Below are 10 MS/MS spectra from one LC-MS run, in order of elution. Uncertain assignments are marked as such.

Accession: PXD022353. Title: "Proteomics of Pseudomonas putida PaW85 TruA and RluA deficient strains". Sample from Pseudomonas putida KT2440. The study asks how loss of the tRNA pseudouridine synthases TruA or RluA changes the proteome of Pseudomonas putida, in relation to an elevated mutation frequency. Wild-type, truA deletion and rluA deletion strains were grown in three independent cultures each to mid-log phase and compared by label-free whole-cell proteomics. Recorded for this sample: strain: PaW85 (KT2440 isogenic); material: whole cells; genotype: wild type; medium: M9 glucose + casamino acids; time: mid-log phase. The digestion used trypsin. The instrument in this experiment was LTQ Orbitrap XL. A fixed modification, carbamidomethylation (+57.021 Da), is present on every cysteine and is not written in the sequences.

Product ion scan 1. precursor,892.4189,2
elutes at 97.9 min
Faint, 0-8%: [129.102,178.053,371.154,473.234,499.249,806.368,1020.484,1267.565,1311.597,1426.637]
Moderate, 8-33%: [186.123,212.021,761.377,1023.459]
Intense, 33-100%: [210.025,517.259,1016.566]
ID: TAGKDYQCVPFPGTDK [90%]
Modifications: only the fixed ones | Share of listed intensity explained: 39% | Residues the ladder does not order: T1-A2, G3-K4, Y6-Q7, C8-V9, P10-F11, P12-K16
Explained peaks: y5 (517.26), y7 (761.38), y9 (1020.48), y11 (1311.60), y12 (1426.64), y14++ (806.37), b5 (473.23), b9 (1023.46), b11 (1267.57), y1-H2O (129.10), y5-H2O (499.25), PGTD internal (371.15)

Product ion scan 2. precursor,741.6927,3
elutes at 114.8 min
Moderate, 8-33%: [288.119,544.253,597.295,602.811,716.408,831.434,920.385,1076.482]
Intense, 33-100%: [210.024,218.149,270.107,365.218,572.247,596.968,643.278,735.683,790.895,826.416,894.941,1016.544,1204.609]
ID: GTEFHAGYGVGMGKDHTLFAK [99%]
Modifications: none | Share of listed intensity explained: 85% | Residues the ladder does not order: G1-E3, G7-G9, G13-K14, H16-L18, A20-K21
Explained peaks: y2 (218.15), y3 (365.22), y6 (716.41), y7 (831.43), y9 (1016.54), y11 (1204.61), y11++ (602.81), y15++ (790.90), y16++ (826.42), y17++ (894.94), b3 (288.12), b5 (572.25), b6 (643.28), b9 (920.39), b11 (1076.48), b3-H2O (270.11), a5 (544.25), precursor-H2O+++ (735.68)

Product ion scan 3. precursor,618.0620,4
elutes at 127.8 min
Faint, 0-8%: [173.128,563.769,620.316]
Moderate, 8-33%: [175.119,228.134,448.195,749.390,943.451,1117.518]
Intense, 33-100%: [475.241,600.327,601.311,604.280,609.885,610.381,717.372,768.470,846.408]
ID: FYHHDKGQILLDGVEIEHYR [90%]
Modifications: none | Share of listed intensity explained: 44% | Residues the ladder does not order: F1-H3, H4-I9, D12-V14, H18-Y19
Explained peaks: y1 (175.12), y3 (475.24), y4 (604.28), y5 (717.37), y6 (846.41), y9 (1117.52), b3 (448.20), b9++ (563.77), b10++ (620.32)

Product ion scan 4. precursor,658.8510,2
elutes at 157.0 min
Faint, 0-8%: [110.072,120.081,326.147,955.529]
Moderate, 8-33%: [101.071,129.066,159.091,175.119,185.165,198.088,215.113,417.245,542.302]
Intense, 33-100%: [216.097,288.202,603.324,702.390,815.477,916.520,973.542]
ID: AGSQGTLVWELR [99%]
Modifications: none | Share of listed intensity explained: 91% | Residues the ladder does not order: A1-G2
Explained peaks: y1 (175.12), y2 (288.20), y3 (417.25), y4 (603.32), y5 (702.39), y6 (815.48), y7 (916.52), y8 (973.54), b2 (129.07), b3 (216.10), y8-H2O (955.53), y9-H2O++ (542.30), b3-H2O (198.09), b4-H2O (326.15), a2 (101.07), immonium W (159.09)

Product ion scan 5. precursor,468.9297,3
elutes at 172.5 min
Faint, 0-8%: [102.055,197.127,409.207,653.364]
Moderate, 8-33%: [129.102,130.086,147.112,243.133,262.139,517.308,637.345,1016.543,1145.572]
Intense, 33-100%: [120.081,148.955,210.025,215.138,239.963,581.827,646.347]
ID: LEEIRLELFDK [35%]; else IEELRLELFDK [30%]; else IEEIRLELFDK [30%]
Explained peaks for the leading candidate: y1 (147.11), y2 (262.14), y3 (409.21), y8++ (517.31), y9++ (581.83), y10++ (646.35), b2 (243.13), y1-H2O (129.10), y1-NH3 (130.09), y10-H2O++ (637.35), a2 (215.14), immonium E (102.06), immonium F (120.08)

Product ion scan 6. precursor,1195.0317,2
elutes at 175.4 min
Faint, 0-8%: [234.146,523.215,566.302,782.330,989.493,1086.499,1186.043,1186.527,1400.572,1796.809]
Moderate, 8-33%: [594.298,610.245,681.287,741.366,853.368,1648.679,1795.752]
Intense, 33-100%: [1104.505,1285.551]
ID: GLGATGHFTFDPGFMATASCESK [90%]
Modifications: only the fixed ones | Share of listed intensity explained: 98% | Residues the ladder does not order: G1-H7, T9-F10, P12-M15, C20-E21, S22-K23
Explained peaks: y2 (234.15), y4 (523.22), y5 (610.25), y6 (681.29), y7 (782.33), y8 (853.37), y12 (1285.55), y13 (1400.57), y15 (1648.68), y16 (1795.75), b7 (594.30), b8 (741.37), b10 (989.49), b11 (1104.51), b11-H2O (1086.50), a7 (566.30), precursor-NH3++ (1186.53)

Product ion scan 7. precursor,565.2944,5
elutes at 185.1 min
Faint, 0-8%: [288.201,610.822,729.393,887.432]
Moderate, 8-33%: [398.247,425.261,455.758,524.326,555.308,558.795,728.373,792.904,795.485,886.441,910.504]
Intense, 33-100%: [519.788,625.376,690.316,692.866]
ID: GTRYPDPVKAALDAEEAGADGITVHLR [99%]
Modifications: none | Share of listed intensity explained: 95% | Residues the ladder does not order: G1-D6, P7-V8, K9-D13, G18-A19, G21-I22, L26-R27
Explained peaks: y2 (288.20), y3 (425.26), y4 (524.33), y5 (625.38), y7 (795.49), y7++ (398.25), y8 (910.50), y8++ (455.76), y10++ (519.79), y11++ (555.31), b6 (690.32), b8 (886.44), b13++ (692.87), b14++ (728.37), b15++ (792.90), y12-H2O++ (610.82)

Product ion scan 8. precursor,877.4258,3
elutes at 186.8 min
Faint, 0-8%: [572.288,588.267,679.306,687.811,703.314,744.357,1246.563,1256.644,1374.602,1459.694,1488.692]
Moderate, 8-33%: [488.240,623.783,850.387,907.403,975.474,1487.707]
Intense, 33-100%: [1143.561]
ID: CSRGELFGPGNAQLPAPNMLMVDR [90%]
Modifications: only the fixed ones | Share of listed intensity explained: 96% | Residues the ladder does not order: C1-L6, P9-N11, P15-A16, P17-R24
Explained peaks: y8 (975.47), y8++ (488.24), y10 (1143.56), y10++ (572.29), y11 (1256.64), b6 (703.31), b7 (850.39), b8 (907.40), b11++ (588.27), b12 (1246.56), b12++ (623.78), b13 (1374.60), b13++ (687.81), b14 (1487.71), b14++ (744.36), b13-NH3++ (679.31)

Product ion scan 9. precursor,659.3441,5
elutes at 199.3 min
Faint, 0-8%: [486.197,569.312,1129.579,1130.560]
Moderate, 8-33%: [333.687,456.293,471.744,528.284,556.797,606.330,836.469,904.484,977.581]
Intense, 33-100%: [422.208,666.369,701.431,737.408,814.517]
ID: HAPHTLADVLGVWDRPYSLEQAVAPSAHVR [90%]
Modifications: none | Share of listed intensity explained: 70% | Residues the ladder does not order: H1-D8, W13-E20, Q21-A22, S26-R30
Explained peaks: y5 (569.31), y6 (666.37), y6++ (333.69), y7 (737.41), y8 (836.47), b8++ (422.21), b9++ (471.74), b10++ (528.28), b11++ (556.80), b12++ (606.33), b20++ (1129.58)

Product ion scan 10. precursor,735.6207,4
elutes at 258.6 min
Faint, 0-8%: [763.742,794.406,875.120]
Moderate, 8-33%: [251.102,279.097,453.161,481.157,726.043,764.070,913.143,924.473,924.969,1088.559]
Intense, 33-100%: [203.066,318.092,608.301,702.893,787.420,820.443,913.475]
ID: SDDYVAIAEKAEQDLRDLLSVPSNYK [90%]
Modifications: none | Share of listed intensity explained: 99% | Residues the ladder does not order: S1-D2, A8-K10, A11-D14, L15-L19, S20-V21, P22-K26
Explained peaks: y5 (608.30), y7 (794.41), y12++ (702.89), y16++ (924.47), y19++ (1088.56), y19+++ (726.04), y20+++ (763.74), y21+++ (787.42), y22+++ (820.44), y24+++ (913.14), b2 (203.07), b3 (318.09), b4 (481.16), a4 (453.16), DY-CO internal (251.10), DY internal (279.10), y20+++ iso1 (764.07), y24+++ iso1 (913.48), y16++ iso1 (924.97)